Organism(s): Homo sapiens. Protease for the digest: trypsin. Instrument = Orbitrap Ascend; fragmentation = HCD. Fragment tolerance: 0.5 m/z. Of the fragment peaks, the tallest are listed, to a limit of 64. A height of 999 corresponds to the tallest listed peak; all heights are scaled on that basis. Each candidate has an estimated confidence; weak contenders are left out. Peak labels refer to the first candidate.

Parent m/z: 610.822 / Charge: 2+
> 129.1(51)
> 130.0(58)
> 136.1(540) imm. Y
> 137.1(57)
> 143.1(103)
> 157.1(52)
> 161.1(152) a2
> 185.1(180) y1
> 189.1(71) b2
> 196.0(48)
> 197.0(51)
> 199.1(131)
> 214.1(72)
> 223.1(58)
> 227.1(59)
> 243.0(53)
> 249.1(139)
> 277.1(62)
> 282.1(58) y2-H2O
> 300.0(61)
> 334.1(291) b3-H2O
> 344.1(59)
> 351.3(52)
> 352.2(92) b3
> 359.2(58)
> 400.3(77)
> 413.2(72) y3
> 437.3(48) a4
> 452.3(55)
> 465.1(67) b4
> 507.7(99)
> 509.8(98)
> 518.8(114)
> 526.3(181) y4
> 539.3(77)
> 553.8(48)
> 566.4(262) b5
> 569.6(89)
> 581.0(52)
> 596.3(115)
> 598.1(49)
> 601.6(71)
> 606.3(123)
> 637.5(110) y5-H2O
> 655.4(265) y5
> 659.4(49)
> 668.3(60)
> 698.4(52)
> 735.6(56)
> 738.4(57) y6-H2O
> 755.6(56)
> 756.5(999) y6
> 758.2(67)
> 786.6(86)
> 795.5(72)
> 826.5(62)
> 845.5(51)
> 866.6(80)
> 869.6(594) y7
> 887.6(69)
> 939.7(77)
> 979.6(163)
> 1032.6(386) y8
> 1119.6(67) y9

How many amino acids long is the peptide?
Its length is 10 residues.

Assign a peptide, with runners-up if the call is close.
TSYLTELIDR[+10.0083] - 99%